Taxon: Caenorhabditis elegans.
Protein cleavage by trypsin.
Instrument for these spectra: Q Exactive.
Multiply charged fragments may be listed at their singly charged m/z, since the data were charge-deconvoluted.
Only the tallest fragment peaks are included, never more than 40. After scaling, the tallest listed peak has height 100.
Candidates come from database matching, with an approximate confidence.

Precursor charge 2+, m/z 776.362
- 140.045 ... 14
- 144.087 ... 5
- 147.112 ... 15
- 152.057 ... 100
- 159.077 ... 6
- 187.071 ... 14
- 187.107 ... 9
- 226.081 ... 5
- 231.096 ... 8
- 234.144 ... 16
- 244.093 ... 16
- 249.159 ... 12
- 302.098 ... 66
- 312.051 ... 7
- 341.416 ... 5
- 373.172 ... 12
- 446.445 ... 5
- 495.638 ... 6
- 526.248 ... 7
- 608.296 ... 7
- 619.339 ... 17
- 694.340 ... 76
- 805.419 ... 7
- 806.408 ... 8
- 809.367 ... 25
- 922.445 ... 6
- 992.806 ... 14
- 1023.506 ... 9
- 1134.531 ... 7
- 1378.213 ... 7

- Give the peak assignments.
  694.340 y6, 302.098 b3, 809.367 y7, 147.112 y1, 187.071 b2, 1023.506 y9, 526.248 y4, 1134.531 y10-17, 159.077 a2, 922.445 y8

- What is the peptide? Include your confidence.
  - GEDVQTIDPATYDK, probability 99%